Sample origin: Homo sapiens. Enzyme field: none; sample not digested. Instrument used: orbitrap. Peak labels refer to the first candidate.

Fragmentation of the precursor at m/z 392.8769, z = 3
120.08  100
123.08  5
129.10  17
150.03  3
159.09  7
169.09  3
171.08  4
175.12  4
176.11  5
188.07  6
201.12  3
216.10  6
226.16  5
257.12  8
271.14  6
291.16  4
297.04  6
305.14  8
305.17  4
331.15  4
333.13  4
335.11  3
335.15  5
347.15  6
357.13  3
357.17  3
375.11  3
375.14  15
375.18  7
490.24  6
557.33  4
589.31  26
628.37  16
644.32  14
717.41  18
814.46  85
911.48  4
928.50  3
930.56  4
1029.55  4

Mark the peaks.
y3 +REW (490.24) | y4 +V (589.31) | y5 +K (717.41) | y6 +P (814.46) | y7 +N (928.50) | y8 +T (1029.55) | y7-17 (911.48) | int(TN) (216.10) | int(PK) (226.16) | immonium F (120.08) | immonium W (159.09)

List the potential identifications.
1. FTNPKVREW - almost certain, 99%